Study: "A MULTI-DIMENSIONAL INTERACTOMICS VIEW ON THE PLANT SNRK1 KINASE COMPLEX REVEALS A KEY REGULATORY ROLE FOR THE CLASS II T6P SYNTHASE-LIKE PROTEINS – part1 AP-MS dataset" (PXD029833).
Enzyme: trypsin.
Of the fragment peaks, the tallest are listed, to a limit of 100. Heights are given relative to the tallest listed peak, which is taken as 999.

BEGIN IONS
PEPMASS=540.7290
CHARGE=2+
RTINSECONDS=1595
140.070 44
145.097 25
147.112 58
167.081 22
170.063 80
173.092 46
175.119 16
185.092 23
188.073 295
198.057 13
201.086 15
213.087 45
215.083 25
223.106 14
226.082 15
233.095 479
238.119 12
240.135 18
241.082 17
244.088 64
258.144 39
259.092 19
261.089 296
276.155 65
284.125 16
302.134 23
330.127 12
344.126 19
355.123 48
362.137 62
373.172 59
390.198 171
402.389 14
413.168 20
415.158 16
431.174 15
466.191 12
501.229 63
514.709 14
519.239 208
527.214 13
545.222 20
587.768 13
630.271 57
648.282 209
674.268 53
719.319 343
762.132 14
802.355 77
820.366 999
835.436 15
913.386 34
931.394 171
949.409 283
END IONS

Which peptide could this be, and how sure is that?
METAEENEK - near certain

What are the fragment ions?
147.112 y(1)
276.155 y(2)
390.198 y(3)
519.239 y(4)
648.282 y(5)
719.319 y(6)
820.366 y(7)
949.409 y(8)
261.089 b(2)
362.137 b(3)
258.144 y(2)-18
373.172 y(3)-17
501.229 y(4)-18
630.271 y(5)-18
802.355 y(7)-18
931.394 y(8)-18
344.126 b(3)-18
233.095 a(2)
145.097 int(TA-28)
173.092 int(TA)
201.086 int(AE)
241.082 int(EE-18)
259.092 int(EE)
284.125 int(ETA-18)
302.134 int(ETA)
330.127 int(AEE)
431.174 int(ETAE)

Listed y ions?
y1, y2, y3, y4, y5, y6, y7 and y8.